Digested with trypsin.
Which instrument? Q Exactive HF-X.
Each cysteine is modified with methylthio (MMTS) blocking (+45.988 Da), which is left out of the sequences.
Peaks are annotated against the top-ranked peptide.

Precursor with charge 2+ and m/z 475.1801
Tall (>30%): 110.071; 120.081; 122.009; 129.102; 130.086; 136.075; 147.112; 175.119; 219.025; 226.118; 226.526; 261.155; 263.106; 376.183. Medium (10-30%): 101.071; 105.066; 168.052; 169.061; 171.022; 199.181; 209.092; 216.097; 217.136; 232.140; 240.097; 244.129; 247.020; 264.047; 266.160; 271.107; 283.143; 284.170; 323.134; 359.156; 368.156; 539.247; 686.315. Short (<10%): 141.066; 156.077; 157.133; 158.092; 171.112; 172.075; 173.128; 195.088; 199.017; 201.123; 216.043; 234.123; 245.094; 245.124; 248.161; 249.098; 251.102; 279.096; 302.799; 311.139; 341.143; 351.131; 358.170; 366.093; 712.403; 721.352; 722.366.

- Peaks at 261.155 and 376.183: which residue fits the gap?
  Gap of 115.028 observed, consistent with residue mass 115.027 for aspartate (D).

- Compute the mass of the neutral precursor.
  Subtract 1.00728 from the m/z and multiply the result by 2: 948.346 Da.

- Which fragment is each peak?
  y1 +K (147.11); y2 +N (261.16); y3 +D (376.18); y4 +Y (539.25); y5 +F (686.32); b2 +CN (264.05); y1-H2O (129.10); y1-NH3 (130.09); y2-NH3 (244.13); y3-H2O (358.17); y3-NH3 (359.16); b2-NH3 (247.02); a1 (122.01); immonium F (120.08); immonium Y (136.08)

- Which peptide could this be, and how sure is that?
  #1 CNFYDNK (confidence 0.99)

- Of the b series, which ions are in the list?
  b2.

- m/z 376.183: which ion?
  m/z: 376.183 | Ion: y3 | Description: the last 3 residues (DNK), charge 1+

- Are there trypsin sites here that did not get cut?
  There are none.

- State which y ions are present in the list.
  y1, y2, y3, y4 and y5.